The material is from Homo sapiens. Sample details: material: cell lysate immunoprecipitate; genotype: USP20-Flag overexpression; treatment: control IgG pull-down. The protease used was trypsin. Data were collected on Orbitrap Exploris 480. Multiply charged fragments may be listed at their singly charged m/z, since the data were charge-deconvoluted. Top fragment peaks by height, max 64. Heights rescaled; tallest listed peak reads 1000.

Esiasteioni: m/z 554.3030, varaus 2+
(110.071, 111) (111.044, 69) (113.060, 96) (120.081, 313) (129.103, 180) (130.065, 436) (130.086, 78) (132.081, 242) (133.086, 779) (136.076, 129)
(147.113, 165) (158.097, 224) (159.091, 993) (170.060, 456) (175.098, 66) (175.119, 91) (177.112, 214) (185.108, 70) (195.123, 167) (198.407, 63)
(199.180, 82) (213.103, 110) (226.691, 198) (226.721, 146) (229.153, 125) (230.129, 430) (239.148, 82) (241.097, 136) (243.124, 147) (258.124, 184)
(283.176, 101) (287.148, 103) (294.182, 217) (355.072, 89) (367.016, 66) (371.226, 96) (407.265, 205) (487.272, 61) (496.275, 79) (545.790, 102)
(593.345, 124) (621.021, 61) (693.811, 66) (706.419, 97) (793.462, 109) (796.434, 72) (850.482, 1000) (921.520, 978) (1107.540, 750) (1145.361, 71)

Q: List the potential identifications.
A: WAGSLWLFK 0.99

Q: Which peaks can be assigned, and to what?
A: 120.081 imm. F, 129.103 y1-H2O, 130.086 y1-NH3, 147.113 y1, 159.091 imm. W, 230.129 a2, 258.124 b2, 287.148 a3, 294.182 y2, 407.265 y3, 545.790 p-NH3²⁺, 593.345 y4, 793.462 y6, 850.482 y7, 921.520 y8

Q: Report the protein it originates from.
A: Methylosome protein WDR77 (WDR77, Q9BQA1), residues 54 to 62.

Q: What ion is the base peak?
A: That peak, m/z 850.482, is y7: the last 7 residues (GSLWLFK), charge 1+.

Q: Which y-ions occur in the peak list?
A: y1, y2, y3, y4, y6, y7 and y8.

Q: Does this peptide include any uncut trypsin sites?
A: Zero.